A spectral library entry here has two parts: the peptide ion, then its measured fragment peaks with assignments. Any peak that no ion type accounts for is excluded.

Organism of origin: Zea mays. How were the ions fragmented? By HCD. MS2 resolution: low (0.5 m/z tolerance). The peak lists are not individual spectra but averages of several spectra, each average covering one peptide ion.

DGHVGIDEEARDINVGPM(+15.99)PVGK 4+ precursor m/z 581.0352
(761.6,100) = b(14)++
(400.3,43) = y(4)
(648.0,41) = b(12)++
(310.2,39) = b(3)
(644.5,39) = y(6)
(704.6,29) = b(13)++
(701.5,26) = y(7)
(409.3,18) = b(4)
(322.9,18) = y(6)++
(204.2,15) = y(2)
(466.3,12) = b(5)
(401.3,12) = y(4) 13C
(839.7,12) = b(16)++
(752.7,11) = b(14)-H2O++
(645.4,10) = y(6) 13C
(694.5,9) = b(7)
(351.3,9) = y(7)++
(702.5,9) = y(7) 13C
(547.4,6) = y(5)
(292.2,6) = b(3)-H2O
(381.3,6) = a(4)
(823.5,5) = b(8)
(186.2,5) = y(2)-H2O
(800.5,4) = y(8)
(410.3,4) = b(4) 13C
(467.4,3) = b(5) 13C
Match probability: 0.99